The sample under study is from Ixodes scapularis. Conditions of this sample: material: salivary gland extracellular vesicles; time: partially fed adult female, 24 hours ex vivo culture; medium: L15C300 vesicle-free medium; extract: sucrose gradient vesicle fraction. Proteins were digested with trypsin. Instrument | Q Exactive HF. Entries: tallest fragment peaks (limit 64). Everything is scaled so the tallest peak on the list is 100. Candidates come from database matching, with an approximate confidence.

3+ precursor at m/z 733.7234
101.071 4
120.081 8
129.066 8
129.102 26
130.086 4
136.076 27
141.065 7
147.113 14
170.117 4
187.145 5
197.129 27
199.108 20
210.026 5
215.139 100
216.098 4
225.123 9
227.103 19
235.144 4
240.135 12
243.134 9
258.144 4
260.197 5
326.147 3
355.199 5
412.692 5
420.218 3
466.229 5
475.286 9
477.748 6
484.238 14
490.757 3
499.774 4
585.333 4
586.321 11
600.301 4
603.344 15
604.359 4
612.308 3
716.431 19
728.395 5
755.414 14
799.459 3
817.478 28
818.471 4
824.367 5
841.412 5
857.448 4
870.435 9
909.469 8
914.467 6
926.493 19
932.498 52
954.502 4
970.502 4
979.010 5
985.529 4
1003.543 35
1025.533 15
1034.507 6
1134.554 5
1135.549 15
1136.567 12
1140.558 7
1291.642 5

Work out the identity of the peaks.
147.113 y1 +K, 260.197 y2 +L, 475.286 y4 +NT, 603.344 y5 +Q, 716.431 y6 +I, 817.478 y7 +T, 932.498 y8 +D, 1003.543 y9 +A, 979.010 y17²⁺, 243.134 b2 +EL, 129.102 y1-H2O, 130.086 y1-NH3, 585.333 y5-H2O, 586.321 y5-NH3, 985.529 y9-H2O, 728.395 y13-H2O²⁺, 857.448 y15-NH3²⁺, 225.123 b2-H2O, 215.139 a2, 199.108 internal PE-CO, 216.098 internal NT, 227.103 internal PE, 240.135 internal EK-H2O, 258.144 internal EK, 355.199 internal PEK, 484.238 internal PEKE, 101.071 Q immonium

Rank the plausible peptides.
ELPEKEKDNLADTIQNTLK (confidence 99%)

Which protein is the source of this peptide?
Uncharacterized protein (8035856, B7Q4P0), residues 90 to 108.